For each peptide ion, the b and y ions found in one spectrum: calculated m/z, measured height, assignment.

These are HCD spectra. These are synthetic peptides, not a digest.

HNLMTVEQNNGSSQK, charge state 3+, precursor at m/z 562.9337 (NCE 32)
147.1128 ... 999 y1; 597.2814 ... 708 b5; 506.2569 ... 397 y5; 252.1091 ... 273 b2; 362.2034 ... 250 y3; 696.3497 ... 198 b6; 449.2354 ... 186 y4; 365.1932 ... 173 b3
1191.5601 ... 166 y11; 496.2256 ... 162 y9^2; 496.2337 ... 162 b4; 275.1714 ... 161 y2; 825.3923 ... 159 b7; 953.4509 ... 124 b8; 596.2836 ... 120 y11^2; 734.3428 ... 26 y7

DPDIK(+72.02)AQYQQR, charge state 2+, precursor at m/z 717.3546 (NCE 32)
328.1139 ... 999 b3; 993.5112 ... 735 y7; 793.3951 ... 724 y6; 175.1190 ... 294 y1; 722.3580 ... 240 y5; 441.1980 ... 220 b4; 594.2994 ... 204 y4; 213.0870 ... 189 b2
431.2361 ... 125 y3; 641.3141 ... 119 b5; 1106.5953 ... 105 y8; 1221.6222 ... 103 y9; 659.8411 ... 85 y10^2; 303.1775 ... 76 y2; 497.2592 ... 61 y7^2; 712.3512 ... 29 b6
1003.4731 ... 19 b8; 1131.5317 ... 16 b9; 553.8013 ... 15 y8^2; 361.6826 ... 6 y5^2

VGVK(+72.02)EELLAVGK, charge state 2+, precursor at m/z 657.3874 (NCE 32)
204.1343 ... 999 y2; 858.4931 ... 976 y8; 157.0972 ... 768 b2; 1058.6093 ... 546 y9; 414.2291 ... 501 b7^2; 303.2027 ... 414 y3; 147.1128 ... 404 y1; 374.2398 ... 361 y4
529.8082 ... 334 y9^2; 1011.5721 ... 324 b9; 579.3425 ... 290 y10^2; 729.4505 ... 251 y7; 487.3239 ... 179 y5; 827.4509 ... 143 b7; 1214.6991 ... 135 y11; 714.3668 ... 126 b6
456.2816 ... 100 b4; 940.5350 ... 99 b8; 429.7502 ... 94 y8^2; 584.3346 ... 85 b11^2; 256.1656 ... 60 b3; 1157.6776 ... 26 y10; 600.4079 ... 17 y6

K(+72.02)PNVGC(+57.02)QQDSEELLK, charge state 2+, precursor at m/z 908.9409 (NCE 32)
511.2875 ... 999 b4; 412.2191 ... 818 b3; 298.1761 ... 699 b2; 147.1128 ... 671 y1; 260.1969 ... 498 y2; 568.3090 ... 278 b5; 502.3235 ... 256 y4; 373.2809 ... 233 y3
961.4836 ... 179 y8; 718.3981 ... 158 y6; 1306.5944 ... 127 y11; 631.3661 ... 113 y5; 1616.7584 ... 82 y14; 1089.5422 ... 79 y9; 833.4251 ... 68 y7; 808.8829 ... 26 y14^2